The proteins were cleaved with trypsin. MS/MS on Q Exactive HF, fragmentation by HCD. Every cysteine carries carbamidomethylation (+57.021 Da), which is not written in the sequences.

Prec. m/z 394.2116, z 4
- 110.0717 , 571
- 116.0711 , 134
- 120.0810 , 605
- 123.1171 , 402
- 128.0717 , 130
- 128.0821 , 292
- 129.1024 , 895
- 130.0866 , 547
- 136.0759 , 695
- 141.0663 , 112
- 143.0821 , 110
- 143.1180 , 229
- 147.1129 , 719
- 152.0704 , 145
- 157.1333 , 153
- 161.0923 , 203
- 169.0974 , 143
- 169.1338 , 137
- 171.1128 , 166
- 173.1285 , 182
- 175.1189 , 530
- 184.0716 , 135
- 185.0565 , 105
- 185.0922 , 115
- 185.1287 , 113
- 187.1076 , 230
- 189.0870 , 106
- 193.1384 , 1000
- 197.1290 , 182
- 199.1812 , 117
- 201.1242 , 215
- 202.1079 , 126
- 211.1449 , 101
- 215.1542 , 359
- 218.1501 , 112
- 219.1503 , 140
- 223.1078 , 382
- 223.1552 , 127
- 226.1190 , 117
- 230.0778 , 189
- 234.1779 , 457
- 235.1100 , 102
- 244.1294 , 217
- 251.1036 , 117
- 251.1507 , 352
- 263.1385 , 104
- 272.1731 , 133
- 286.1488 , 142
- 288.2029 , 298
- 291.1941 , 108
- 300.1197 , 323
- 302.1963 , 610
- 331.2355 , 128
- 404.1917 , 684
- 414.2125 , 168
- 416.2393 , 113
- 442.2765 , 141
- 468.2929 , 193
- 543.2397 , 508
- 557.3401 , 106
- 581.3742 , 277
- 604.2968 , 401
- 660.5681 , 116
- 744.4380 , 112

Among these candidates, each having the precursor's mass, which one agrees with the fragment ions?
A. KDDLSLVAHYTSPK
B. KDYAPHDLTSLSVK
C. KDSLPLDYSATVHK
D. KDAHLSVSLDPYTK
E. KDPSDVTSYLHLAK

(E)
Match counts for b and y ions: 2 for A, 2 for B, 2 for C, 2 for D and 10 for E.

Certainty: 99%
Explained peaks: 110.0717 [imm. H], 129.1024 [y_1-H2O], 130.0866 [y_1-NH3], 136.0759 [imm. Y], 147.1129 [y_1], 201.1242 [y_2-NH3], 218.1501 [y_2], 226.1190 [b_2-H2O], 244.1294 [b_2], 291.1941 [y_5^2+], 300.1197 [DPS internal], 331.2355 [y_3], 414.2125 [YLH internal], 416.2393 [y_7^2+], 468.2929 [y_4], 543.2397 [b_5], 581.3742 [y_5], 744.4380 [y_6]